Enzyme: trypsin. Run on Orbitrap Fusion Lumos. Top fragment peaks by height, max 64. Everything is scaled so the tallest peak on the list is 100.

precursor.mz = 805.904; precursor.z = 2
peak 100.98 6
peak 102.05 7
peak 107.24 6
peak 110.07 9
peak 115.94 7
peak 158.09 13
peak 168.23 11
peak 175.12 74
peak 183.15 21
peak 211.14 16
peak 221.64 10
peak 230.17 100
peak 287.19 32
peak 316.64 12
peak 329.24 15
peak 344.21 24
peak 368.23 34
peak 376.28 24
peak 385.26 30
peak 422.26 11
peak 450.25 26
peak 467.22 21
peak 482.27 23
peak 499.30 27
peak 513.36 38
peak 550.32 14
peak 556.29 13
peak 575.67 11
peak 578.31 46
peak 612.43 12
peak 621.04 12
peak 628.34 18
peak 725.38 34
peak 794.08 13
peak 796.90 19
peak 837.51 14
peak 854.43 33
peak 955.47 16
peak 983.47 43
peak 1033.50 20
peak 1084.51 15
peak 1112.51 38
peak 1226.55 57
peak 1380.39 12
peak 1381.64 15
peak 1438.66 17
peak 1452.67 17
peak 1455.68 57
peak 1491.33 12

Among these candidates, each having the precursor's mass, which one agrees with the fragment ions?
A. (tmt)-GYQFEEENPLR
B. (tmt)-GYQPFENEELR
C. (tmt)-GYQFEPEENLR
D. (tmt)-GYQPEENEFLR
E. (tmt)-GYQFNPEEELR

A, peptide (tmt)-GYQFEEENPLR. Series b and y, matched ions: 13 for A, 5 for B, 7 for C, 5 for D and 6 for E.

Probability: 0.99
Assignments:
| m/z | ion |
|---|---|
| 102.05 | imm E |
| 158.09 | y1-NH3+ |
| 175.12 | y1+ |
| 183.15 | internal-PL-CO |
| 211.14 | internal-PL |
| 230.17 | cleaved tag |
| 287.19 | b1+ |
| 368.23 | y3-NH3+ |
| 385.26 | y3+ |
| 422.26 | a2+ |
| 450.25 | b2+ |
| 482.27 | y4-NH3+ |
| 499.30 | y4+ |
| 550.32 | a3+ |
| 578.31 | b3+ |
| 628.34 | y5+ |
| 725.38 | b4+ |
| 796.90 | prec-H2O++ |
| 854.43 | b5+ |
| 955.47 | a6+ |
| 983.47 | b6+ |
| 1033.50 | y8+ |
| 1084.51 | a7+ |
| 1112.51 | b7+ |
| 1226.55 | b8+ |